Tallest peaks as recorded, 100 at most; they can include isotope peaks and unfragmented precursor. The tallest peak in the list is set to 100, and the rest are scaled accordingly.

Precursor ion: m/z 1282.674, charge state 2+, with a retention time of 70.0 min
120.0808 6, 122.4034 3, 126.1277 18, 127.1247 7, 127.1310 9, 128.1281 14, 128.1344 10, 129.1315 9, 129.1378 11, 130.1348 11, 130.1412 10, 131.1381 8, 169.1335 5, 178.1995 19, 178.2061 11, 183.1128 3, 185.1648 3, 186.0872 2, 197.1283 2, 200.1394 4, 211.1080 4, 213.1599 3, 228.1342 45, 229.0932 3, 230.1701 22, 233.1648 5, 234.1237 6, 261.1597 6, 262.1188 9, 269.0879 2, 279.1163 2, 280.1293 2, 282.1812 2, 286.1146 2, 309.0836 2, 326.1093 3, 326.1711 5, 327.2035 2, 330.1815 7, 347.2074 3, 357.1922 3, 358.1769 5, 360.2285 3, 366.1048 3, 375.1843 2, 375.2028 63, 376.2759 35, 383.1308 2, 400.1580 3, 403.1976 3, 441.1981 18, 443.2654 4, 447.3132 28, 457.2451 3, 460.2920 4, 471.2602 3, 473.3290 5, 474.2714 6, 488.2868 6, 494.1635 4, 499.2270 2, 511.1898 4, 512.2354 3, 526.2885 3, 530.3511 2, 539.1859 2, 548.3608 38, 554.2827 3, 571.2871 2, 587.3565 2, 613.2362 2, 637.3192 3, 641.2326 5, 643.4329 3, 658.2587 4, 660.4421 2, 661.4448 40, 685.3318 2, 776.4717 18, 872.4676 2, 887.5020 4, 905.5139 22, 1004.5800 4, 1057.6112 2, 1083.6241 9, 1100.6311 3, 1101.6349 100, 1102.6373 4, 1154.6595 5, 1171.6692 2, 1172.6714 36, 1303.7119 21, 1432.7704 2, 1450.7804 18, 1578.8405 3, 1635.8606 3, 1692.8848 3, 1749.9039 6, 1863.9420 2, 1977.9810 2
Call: INFLVNNGGGQFMAPVEDITAK[TMT6plex]
Confidence: firm
Other possibilities: nothing close
Modified residues: a TMT 6/10/11-plex tag on K22; Chemical formula: C112[13C]4H183N28[15N]O34S; Explained intensity: 86%; Cleavages seen: 20 of 21; Species: Mus musculus; Observed mass: 2563.333 Da; Stretches of unproven order: I1-N2
Identified fragments: 1101.63 y8, 375.20 b3, 228.13 b2, 661.44 y4, 548.36 y3, 1172.67 y9, 376.28 y1, 447.31 y2, 905.51 y6, 230.17 intact tag, 1303.71 y10, 126.13 reporter ion, 441.20 int. PVED, 1450.78 y11, 776.47 y5, 128.13 reporter ion, 130.13 reporter ion, 129.14 reporter ion, 128.13 reporter ion, 130.14 reporter ion, 129.13 reporter ion, 1083.62 y8-H2O, 262.12 int. NF, 127.13 reporter ion, 131.14 reporter ion, 127.12 reporter ion, 1749.90 y15, 261.16 int. FL, 120.08 immonium F, 488.29 b4, 474.27 int. NFLV, 234.12 int. NF-CO, 326.17 int. PVE, 233.16 int. FL-CO, 1154.66 y9-H2O, 358.18 b3-NH3, 169.13 int. PV-CO, 1102.64 y8 iso1, 460.29 a4, 211.11 b2-NH3, 200.14 a2, 887.50 y6-H2O, 1004.58 y7, 229.09 int. NN, 643.43 y4-H2O, 1635.86 y13, 1578.84 y12, 213.16 int. LV, 1692.88 y14, 357.19 b3-H2O, 554.28 int. PVEDI, 185.16 int. LV-CO, 347.21 a3, 360.23 int. FLV, 471.26 b4-NH3, 530.35 y3-H2O, 186.09 int. GQ, 327.20 int. LVN, 286.11 int. NNG, 197.13 int. PV, 1863.94 y16, 872.47 b8, 587.36 b5, 1432.77 y11-H2O, 1977.98 y17, 279.12 int. FM

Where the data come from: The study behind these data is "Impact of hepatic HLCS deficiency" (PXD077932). Sample: Mus musculus. Conditions of this sample: run type: fraction series; material: liver; genotype: Hlcs floxed; time: 24 h fasted; tmt mix: eGFP-injected control and iCre-injected Hlcs liver knockout; fraction: 5. Protein digestion was performed with trypsin. Instrument and fragmentation method: Orbitrap Fusion Lumos, HCD.